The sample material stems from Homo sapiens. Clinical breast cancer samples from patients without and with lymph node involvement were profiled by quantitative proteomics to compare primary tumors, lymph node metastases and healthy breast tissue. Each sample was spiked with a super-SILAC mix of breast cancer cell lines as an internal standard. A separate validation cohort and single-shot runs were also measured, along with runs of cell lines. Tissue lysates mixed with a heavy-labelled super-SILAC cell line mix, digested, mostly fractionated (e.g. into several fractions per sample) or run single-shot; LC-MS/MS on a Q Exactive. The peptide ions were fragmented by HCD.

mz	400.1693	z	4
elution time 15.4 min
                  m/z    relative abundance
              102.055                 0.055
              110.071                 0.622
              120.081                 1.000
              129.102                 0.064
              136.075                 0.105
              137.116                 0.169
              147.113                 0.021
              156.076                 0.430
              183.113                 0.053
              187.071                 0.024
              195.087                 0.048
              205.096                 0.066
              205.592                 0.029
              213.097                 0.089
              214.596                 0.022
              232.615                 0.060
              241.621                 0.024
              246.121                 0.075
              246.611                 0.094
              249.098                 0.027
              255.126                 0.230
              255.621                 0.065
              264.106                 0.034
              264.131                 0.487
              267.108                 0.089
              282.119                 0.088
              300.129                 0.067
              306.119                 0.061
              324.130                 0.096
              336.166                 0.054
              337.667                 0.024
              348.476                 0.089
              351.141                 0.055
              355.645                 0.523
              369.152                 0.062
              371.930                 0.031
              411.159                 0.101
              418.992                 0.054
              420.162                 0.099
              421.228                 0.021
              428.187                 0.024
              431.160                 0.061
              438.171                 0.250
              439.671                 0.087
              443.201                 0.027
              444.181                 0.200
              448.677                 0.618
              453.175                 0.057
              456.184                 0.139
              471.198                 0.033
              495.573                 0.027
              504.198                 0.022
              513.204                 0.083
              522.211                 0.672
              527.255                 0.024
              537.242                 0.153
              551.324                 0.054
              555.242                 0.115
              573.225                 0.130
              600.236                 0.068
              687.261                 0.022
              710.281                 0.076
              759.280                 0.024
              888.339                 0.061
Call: SGHSSVFGQ[Deamidated]HESGSGH, probability 0.99
Mods: deamidation on Q9 | Molecular formula: C65H92N22O26 | Protein match: Hornerin (HRNR, Q86YZ3) | Neutral mass: 1596.648 Da | Stretches of unproven order: S1-H3, S12-G13
What each peak is:
immonium E: 102.055
immonium H: 110.071
immonium F: 120.081
y1: 156.076
GQ[Deamidated] internal: 187.071
y2-18: 195.087
FG internal: 205.096
y2: 213.097
b3-18: 264.106
Q[Deamidated]H internal: 267.108
b3: 282.119
y3: 300.129
GQ[Deamidated]H internal: 324.130
y10^3: 348.476
b4-18: 351.141
y7^2: 355.645
b4: 369.152
y8-18^2: 411.159
y8^2: 420.162
a5: 428.187
b5-18: 438.171
y9-18^2: 439.671
y5: 444.181
y9^2: 448.677
b5: 456.184
FGQ[Deamidated]H internal: 471.198
y10-18^2: 513.204
y10^2: 522.211
b6-18: 537.242
y6: 573.225
y7: 710.281